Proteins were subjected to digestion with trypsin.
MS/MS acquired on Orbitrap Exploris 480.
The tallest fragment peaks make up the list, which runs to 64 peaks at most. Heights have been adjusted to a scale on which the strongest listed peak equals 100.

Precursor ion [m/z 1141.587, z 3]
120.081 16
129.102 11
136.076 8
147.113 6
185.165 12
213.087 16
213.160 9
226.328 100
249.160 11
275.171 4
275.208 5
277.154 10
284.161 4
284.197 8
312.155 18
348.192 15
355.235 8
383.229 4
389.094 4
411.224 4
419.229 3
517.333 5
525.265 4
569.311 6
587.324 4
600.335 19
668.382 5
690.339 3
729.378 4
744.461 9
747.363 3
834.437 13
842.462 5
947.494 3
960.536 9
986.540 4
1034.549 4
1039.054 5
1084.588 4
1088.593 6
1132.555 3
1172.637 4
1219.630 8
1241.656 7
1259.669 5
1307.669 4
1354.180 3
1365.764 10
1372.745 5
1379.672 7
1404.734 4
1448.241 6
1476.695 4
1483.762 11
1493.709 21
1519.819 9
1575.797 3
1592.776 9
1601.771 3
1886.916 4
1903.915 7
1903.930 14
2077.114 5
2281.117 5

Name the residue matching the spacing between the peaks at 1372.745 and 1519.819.
Delta = 147.074; match: phenylalanine (F) (residue mass 147.068).

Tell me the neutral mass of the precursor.
That works out to 3421.739 Da: (m/z − 1.00728) × 3.

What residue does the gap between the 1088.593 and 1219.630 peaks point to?
Spacing 131.037 -> methionine (M), residue mass 131.040.

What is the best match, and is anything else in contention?
VIAAMTVGKDVSSLFPDVVNC[+57.0215]MQTDNLELKK 99%

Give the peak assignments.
[(120.08, "F immonium"), (129.10, "y1-H2O+"), (147.11, "y1+"), (185.17, "a2+"), (213.09, "internal PD"), (213.16, "b2+"), (275.21, "y2+"), (284.20, "b3+"), (312.16, "internal PDV"), (348.19, "internal SLF"), (355.24, "b4+"), (411.22, "internal PDVV"), (517.33, "y4+"), (525.27, "internal PDVVN"), (569.31, "b6-H2O+"), (587.32, "b6+"), (668.38, "b7-H2O+"), (690.34, "y11++"), (744.46, "y6+"), (747.36, "y12++"), (842.46, "y7-NH3+"), (960.54, "y8+"), (986.54, "b10+"), (1088.59, "y9+"), (1172.64, "b12+"), (1219.63, "y10+"), (1241.66, "b13-H2O+"), (1259.67, "b13+"), (1372.75, "b14+"), (1379.67, "y11+"), (1476.70, "y12-NH3+"), (1493.71, "y12+"), (1519.82, "b15+"), (1592.78, "y13+"), (1886.92, "y16-NH3+"), (1903.93, "y16+")]

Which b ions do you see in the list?
b2, b3, b4, b6, b10, b12, b13, b14 and b15.

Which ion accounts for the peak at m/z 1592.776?
That's y13+ at m/z 1592.776, in other words the last 13 residues (VNCMQTDNLELKK), charge 1+.